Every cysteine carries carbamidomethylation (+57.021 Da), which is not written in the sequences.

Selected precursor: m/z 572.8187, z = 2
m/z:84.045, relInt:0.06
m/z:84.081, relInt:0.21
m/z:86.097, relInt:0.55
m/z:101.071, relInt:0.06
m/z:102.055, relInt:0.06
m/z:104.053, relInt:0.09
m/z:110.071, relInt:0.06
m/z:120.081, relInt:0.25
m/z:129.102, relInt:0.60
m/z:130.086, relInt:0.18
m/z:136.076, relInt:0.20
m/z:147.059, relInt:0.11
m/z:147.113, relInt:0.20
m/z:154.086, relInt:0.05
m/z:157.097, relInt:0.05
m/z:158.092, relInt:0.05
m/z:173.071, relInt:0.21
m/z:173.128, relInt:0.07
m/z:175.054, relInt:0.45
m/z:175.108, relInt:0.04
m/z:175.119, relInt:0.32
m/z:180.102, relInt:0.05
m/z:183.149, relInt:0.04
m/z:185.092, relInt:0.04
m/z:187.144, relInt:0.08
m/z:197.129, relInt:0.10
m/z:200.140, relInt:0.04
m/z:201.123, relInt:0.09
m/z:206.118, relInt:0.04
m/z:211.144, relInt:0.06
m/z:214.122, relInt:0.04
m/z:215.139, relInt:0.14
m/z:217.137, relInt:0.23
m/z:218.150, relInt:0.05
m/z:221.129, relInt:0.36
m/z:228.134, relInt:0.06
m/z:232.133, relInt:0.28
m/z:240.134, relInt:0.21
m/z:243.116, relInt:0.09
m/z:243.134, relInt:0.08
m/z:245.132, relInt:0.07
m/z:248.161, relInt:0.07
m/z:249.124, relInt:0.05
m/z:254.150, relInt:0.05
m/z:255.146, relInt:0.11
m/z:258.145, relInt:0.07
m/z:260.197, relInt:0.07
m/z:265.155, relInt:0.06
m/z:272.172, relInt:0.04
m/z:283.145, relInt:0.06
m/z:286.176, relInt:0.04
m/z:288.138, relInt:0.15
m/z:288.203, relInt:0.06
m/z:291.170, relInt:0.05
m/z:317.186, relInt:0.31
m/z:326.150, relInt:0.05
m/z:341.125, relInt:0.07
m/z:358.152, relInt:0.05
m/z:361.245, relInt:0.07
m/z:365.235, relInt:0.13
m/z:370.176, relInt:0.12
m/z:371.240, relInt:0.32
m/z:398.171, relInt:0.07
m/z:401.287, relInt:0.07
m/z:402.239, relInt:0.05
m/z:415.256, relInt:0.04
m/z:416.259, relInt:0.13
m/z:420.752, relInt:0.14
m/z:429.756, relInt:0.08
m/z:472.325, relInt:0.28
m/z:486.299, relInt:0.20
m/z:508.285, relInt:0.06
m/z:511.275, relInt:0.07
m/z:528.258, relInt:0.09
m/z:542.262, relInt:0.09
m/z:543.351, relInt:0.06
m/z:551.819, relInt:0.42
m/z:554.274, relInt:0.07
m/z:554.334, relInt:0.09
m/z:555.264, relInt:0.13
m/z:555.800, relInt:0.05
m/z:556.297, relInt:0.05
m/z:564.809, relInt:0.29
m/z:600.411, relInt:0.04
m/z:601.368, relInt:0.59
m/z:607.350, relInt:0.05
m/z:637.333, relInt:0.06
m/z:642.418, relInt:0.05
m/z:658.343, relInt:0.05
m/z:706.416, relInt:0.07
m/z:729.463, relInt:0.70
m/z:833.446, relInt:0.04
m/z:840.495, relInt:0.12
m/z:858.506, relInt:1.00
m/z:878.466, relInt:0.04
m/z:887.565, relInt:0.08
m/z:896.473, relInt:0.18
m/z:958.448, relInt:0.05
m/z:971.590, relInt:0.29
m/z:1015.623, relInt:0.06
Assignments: 84.045 = Imm-E-H2O, 84.081 = Imm-K-NH3, 86.097 = Imm-L/I, 102.055 = Imm-E, 104.053 = Imm-M, 158.092 = y1-NH3, 175.119 = y1, 288.203 = y2, 365.235 = y6^2+, 398.171 = b3-H2O, 401.287 = y3, 420.752 = y7-H2O^2+, 429.756 = y7^2+, 472.325 = y4, 486.299 = y8^2+, 601.368 = y5, 729.463 = y6, 840.495 = y7-H2O, 858.506 = y7, 971.590 = y8
Plausible peptides:
#1 (ac)-MIEKEAIIR, 90%
Mods: acetylation on the N-terminus | Formula: C50H89N13O15S | Calculated mass: 1143.6322 Da | Precursor mass error: -8.1 ppm | Matched intensity: 36% | Bonds covered: 8 of 8 | Observed mass: 1143.623 Da | Stretches of unproven order: none

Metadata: Material from Borreliella burgdorferi was analysed. Sample conditions: run type: fraction series; strain: B31-5A4; extract: total proteome, high pH reversed-phase fractionation; fraction: fraction 12.